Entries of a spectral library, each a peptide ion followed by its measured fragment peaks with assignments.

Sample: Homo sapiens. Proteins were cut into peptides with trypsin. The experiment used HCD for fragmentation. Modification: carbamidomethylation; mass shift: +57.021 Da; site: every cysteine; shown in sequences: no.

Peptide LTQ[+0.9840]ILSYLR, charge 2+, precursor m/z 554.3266
#1 [110.072 39]
#2 [120.081 1000]
#3 [120.090 34]
#4 [125.108 39]
#5 [129.103 104]
#6 [130.086 35]
#7 [136.076 84] (imm. Y)
#8 [142.123 182]
#9 [147.113 122]
#10 [152.107 44]
#11 [158.093 31] (y1-NH3)
#12 [169.134 97]
#13 [175.088 29]
#14 [175.119 185] (y1)
#15 [185.092 38]
#16 [185.165 54]
#17 [187.144 436] (a2)
#18 [191.119 169]
#19 [197.129 434] (b2-H2O)
#20 [203.103 49] (internal-TQ[+0.9840]-CO)
#21 [207.114 26]
#22 [213.087 42] (internal-TQ[+0.9840]-H2O)
#23 [215.139 414] (b2)
#24 [217.099 34]
#25 [219.113 42]
#26 [221.128 34]
#27 [231.097 167] (internal-TQ[+0.9840])
#28 [234.124 279]
#29 [246.182 40]
#30 [260.198 47]
#31 [262.119 41]
#32 [271.177 24] (y2-NH3)
#33 [288.202 27] (y2)
#34 [296.124 33]
#35 [314.135 54]
#36 [326.172 335] (b3-H2O)
#37 [344.182 231] (b3)
#38 [413.206 41]
#39 [429.272 40] (a4)
#40 [451.270 47] (y3)
#41 [454.973 142]
#42 [457.265 50] (b4)
#43 [459.868 25]
#44 [462.262 28]
#45 [465.959 82]
#46 [478.970 36]
#47 [479.980 35]
#48 [496.987 34]
#49 [538.300 492] (y4)
#50 [559.311 182]
#51 [638.974 34]
#52 [646.343 100]
#53 [651.383 566] (y5)
#54 [732.412 47]
#55 [764.470 455] (y6)
#56 [843.359 30]
#57 [845.495 169]
#58 [875.504 38] (y7-H2O)
#59 [876.498 41]
#60 [893.510 712] (y7)
#61 [994.558 239] (y8)
#62 [1004.536 40]
#63 [1027.908 28]
#64 [1106.733 36]
Confidence: 99%

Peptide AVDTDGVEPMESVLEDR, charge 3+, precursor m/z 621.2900
#1 [120.081 282]
#2 [129.103 308] (internal-GV-CO)
#3 [130.087 61]
#4 [136.076 515]
#5 [143.118 777] (a2)
#6 [147.113 232]
#7 [153.103 147] (b2-H2O)
#8 [157.098 130] (internal-GV)
#9 [157.134 58]
#10 [159.113 85] (internal-SV-CO)
#11 [171.113 473] (b2)
#12 [175.120 458] (y1)
#13 [185.093 53]
#14 [187.109 52] (internal-SV)
#15 [189.087 50] (internal-DT-CO)
#16 [197.129 209]
#17 [199.071 52] (internal-DT-H2O)
#18 [199.181 243]
#19 [201.106 227] (internal-PM-CO)
#20 [203.086 53]
#21 [217.083 131] (internal-DT)
#22 [225.123 86]
#23 [226.119 60]
#24 [227.176 149]
#25 [229.100 226] (internal-PM)
#26 [234.145 175]
#27 [235.144 303]
#28 [244.167 194]
#29 [260.197 78]
#30 [261.091 51] (internal-ME)
#31 [272.124 65] (internal-DGV)
#32 [273.120 62] (y2-NH3)
#33 [286.141 210] (b3)
#34 [290.146 253] (y2)
#35 [317.218 56]
#36 [340.134 54] (internal-EPM-H2O)
#37 [358.143 1000] (internal-EPM)
#38 [389.133 70] (internal-DTDG)
#39 [419.189 362] (y3)
#40 [459.256 87]
#41 [470.188 62]
#42 [489.187 78]
#43 [496.991 61]
#44 [532.274 865] (y4)
#45 [559.237 144] (b6)
#46 [606.346 246]
#47 [631.345 249] (y5)
#48 [658.307 189] (b7)
#49 [675.339 56]
#50 [718.374 609] (y6)
#51 [728.440 52]
#52 [753.421 242]
#53 [769.340 66] (b8-H2O)
#54 [787.346 242] (b8)
#55 [847.415 543] (y7)
#56 [884.459 166]
#57 [887.439 241]
#58 [914.508 64]
#59 [927.515 56]
#60 [928.528 58]
#61 [978.468 267]
#62 [979.496 76]
#63 [1014.544 74]
#64 [1075.507 525] (y9)
Confidence: 99%

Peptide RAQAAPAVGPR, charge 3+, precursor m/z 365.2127
#1 [110.072 211]
#2 [112.087 32] (imm. R-NH3)
#3 [115.087 25]
#4 [127.087 42] (internal-GP-CO)
#5 [129.102 56]
#6 [130.087 32]
#7 [140.083 14]
#8 [141.102 203] (internal-AP-CO)
#9 [143.118 24]
#10 [147.113 37]
#11 [155.082 42] (internal-GP)
#12 [157.109 29] (y1-H2O)
#13 [158.093 23] (y1-NH3)
#14 [169.097 228] (internal-AP)
#15 [175.119 109] (y1)
#16 [178.606 20] (b3++)
#17 [183.126 28]
#18 [201.124 53]
#19 [211.120 31] (b2-NH3)
#20 [212.139 33]
#21 [215.114 26]
#22 [221.140 14]
#23 [228.147 69] (b2)
#24 [245.172 38]
#25 [255.145 110] (y2-NH3)
#26 [265.129 26]
#27 [268.166 40] (internal-PAV)
#28 [269.162 23]
#29 [272.172 58] (y2)
#30 [297.156 16]
#31 [298.680 20] (y6++)
#32 [302.161 14]
#33 [304.177 24]
#34 [311.182 15] (y3-H2O)
#35 [312.167 180] (y3-NH3)
#36 [325.188 22] (internal-PAVG)
#37 [328.210 36] (a3)
#38 [329.193 308] (y3)
#39 [330.157 57]
#40 [339.177 31] (b3-NH3)
#41 [347.183 105]
#42 [348.163 25]
#43 [356.204 416] (b3)
#44 [382.220 39]
#45 [388.220 17]
#46 [399.247 489] (a4)
#47 [406.231 16]
#48 [410.214 36] (b4-NH3)
#49 [411.237 57] (y4-NH3)
#50 [427.242 1000] (b4)
#51 [428.260 540] (y4)
#52 [439.267 18]
#53 [453.258 25]
#54 [456.254 22]
#55 [470.284 462] (a5)
#56 [481.252 15] (b5-NH3)
#57 [498.279 595] (b5)
#58 [499.297 556] (y5)
#59 [559.321 18]
#60 [576.338 40]
#61 [579.327 48] (y6-NH3)
#62 [596.352 891] (y6)
#63 [638.374 72] (a7)
#64 [666.368 105] (b7)
Confidence: 99%

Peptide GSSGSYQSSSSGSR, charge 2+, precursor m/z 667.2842
#1 [101.071 32] (imm. Q)
#2 [117.066 73] (a2)
#3 [136.076 328] (imm. Y)
#4 [145.061 220] (b2)
#5 [147.112 30]
#6 [169.061 35]
#7 [175.119 192] (y1)
#8 [196.072 93]
#9 [214.082 278] (b3-H2O)
#10 [223.107 68] (internal-SY-CO)
#11 [232.092 102] (b3)
#12 [237.123 35]
#13 [244.165 80]
#14 [251.102 70] (internal-SY)
#15 [253.093 72]
#16 [262.151 37] (y2)
#17 [271.104 142] (b4-H2O)
#18 [290.113 60] (internal-GSY-H2O)
#19 [292.129 99] (internal-YQ)
#20 [302.727 45]
#21 [308.125 36] (internal-GSY)
#22 [313.114 63]
#23 [319.172 92] (y3)
#24 [330.142 36]
#25 [340.125 114]
#26 [349.153 47]
#27 [358.136 155] (b5-H2O)
#28 [359.028 83]
#29 [376.146 81] (b5)
#30 [377.146 85]
#31 [389.178 73] (y4-NH3)
#32 [395.155 32] (internal-SGSY)
#33 [406.205 147] (y4)
#34 [471.201 28] (y9-NH3++)
#35 [475.193 37]
#36 [476.175 32]
#37 [479.714 37] (y9++)
#38 [485.176 30]
#39 [493.203 50]
#40 [493.236 247] (y5)
#41 [503.187 70]
#42 [521.198 116] (b6-H2O)
#43 [539.208 36] (b6)
#44 [570.267 33]
#45 [580.269 571] (y6)
#46 [586.252 118] (y12-H2O++)
#47 [595.256 32] (y12++)
#48 [601.334 35]
#49 [649.276 123]
#50 [650.293 81]
#51 [658.278 84] (precursor-H2O++)
#52 [725.341 66]
#53 [726.342 66]
#54 [777.350 128] (y8-H2O)
#55 [778.334 163] (y8-NH3)
#56 [795.360 1000] (y8)
#57 [940.409 28] (y9-H2O)
#58 [941.400 27] (y9-NH3)
#59 [958.314 28]
#60 [958.423 806] (y9)
#61 [1027.449 33] (y10-H2O)
#62 [1045.454 292] (y10)
#63 [1102.479 300] (y11)
#64 [1189.508 123] (y12)
Confidence: 99%

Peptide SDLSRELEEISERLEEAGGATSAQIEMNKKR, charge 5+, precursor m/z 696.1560
#1 [101.071 251] (imm. Q)
#2 [102.055 493] (imm. E)
#3 [120.081 909]
#4 [129.102 417]
#5 [136.076 829]
#6 [137.116 706]
#7 [143.118 238]
#8 [155.127 265]
#9 [157.061 489]
#10 [159.092 245]
#11 [173.129 220] (internal-LS-CO)
#12 [175.072 353] (a2)
#13 [175.119 548] (y1)
#14 [185.128 250]
#15 [185.165 244]
#16 [197.128 223]
#17 [201.087 212] (internal-EA)
#18 [201.123 373] (internal-LS)
#19 [203.066 459] (b2)
#20 [215.139 300] (internal-EL-CO)
#21 [217.134 206]
#22 [243.133 228] (internal-EL)
#23 [245.076 213]
#24 [387.211 195]
#25 [459.764 207] (y7++)
#26 [515.280 229] (y8-NH3++)
#27 [559.312 258] (y9++)
#28 [602.827 441] (y10++)
#29 [615.309 238]
#30 [638.379 421]
#31 [653.352 509] (y11++)
#32 [676.394 407] (y5)
#33 [688.325 313] (b6)
#34 [728.389 243]
#35 [744.349 250]
#36 [745.893 474] (y14++)
#37 [769.057 447] (y21+++)
#38 [781.403 285] (y15++)
#39 [783.380 205]
#40 [791.404 279]
#41 [801.412 376] (b7)
#42 [805.435 1000] (y6)
#43 [807.084 223]
#44 [807.422 386]
#45 [815.414 228]
#46 [816.455 211]
#47 [819.427 247]
#48 [819.673 454]
#49 [819.921 429]
#50 [829.437 311]
#51 [857.439 342]
#52 [893.938 281] (b15++)
#53 [894.458 429]
#54 [915.550 200]
#55 [918.522 720] (y7)
#56 [929.440 203]
#57 [930.451 545] (b8)
#58 [936.501 249]
#59 [944.471 192]
#60 [958.465 575] (b16++)
#61 [1046.581 416] (y8)
#62 [1051.008 324] (b19++)
#63 [1059.497 768] (b9)
#64 [1117.613 230] (y9)
Confidence: 99%